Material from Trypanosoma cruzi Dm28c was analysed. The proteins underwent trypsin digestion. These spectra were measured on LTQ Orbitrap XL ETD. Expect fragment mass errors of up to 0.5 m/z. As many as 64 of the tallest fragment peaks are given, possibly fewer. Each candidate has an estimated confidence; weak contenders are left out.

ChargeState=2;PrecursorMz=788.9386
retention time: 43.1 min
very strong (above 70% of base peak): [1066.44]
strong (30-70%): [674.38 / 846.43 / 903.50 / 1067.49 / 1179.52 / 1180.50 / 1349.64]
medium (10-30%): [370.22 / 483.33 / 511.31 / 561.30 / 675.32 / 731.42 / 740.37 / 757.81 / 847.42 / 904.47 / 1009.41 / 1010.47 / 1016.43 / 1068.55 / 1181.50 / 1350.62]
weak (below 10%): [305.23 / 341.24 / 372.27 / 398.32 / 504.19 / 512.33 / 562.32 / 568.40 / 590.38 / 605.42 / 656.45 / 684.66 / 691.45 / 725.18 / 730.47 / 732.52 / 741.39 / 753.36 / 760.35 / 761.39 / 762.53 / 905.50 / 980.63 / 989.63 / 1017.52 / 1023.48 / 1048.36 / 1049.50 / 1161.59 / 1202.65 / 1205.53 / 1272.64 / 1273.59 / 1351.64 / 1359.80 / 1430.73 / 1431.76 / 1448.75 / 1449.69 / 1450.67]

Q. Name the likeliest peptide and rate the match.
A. KVGIIGYGDIGQASAK, probability 99%

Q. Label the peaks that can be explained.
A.
| m/z | ion |
|---|---|
| 305.23 | y(3) |
| 370.22 | a(4) |
| 398.32 | b(4) |
| 483.33 | a(5) |
| 504.19 | y(5) |
| 511.31 | b(5) |
| 512.33 | b(5) isotope |
| 561.30 | y(6) |
| 562.32 | y(6) isotope |
| 568.40 | b(6) |
| 590.38 | y(12)(2+) |
| 656.45 | y(7)-18 |
| 674.38 | y(7) |
| 675.32 | y(7) isotope |
| 725.18 | y(15)(2+) |
| 731.42 | b(7) |
| 732.52 | b(7) isotope |
| 760.35 | a(8) |
| 846.43 | y(9) |
| 847.42 | y(9) isotope |
| 903.50 | b(9) |
| 904.47 | b(9) isotope |
| 1009.41 | y(10) |
| 1010.47 | y(10) isotope |
| 1016.43 | b(10) |
| 1017.52 | b(10) isotope |
| 1049.50 | y(11)-17 |
| 1066.44 | y(11) |
| 1067.49 | y(11) isotope |
| 1161.59 | y(12)-18 |
| 1179.52 | y(12) |
| 1180.50 | y(12) isotope |
| 1272.64 | b(13) |
| 1273.59 | b(13) isotope |
| 1349.64 | y(14) |
| 1350.62 | y(14) isotope |
| 1359.80 | b(14) |
| 1430.73 | b(15) |
| 1448.75 | y(15) |
| 1449.69 | y(15) isotope |

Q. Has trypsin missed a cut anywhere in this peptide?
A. missed=1; after K1.

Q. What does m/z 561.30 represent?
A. At m/z 561.30 the ion is y(6), which denotes the last 6 residues (GQASAK), charge 1+.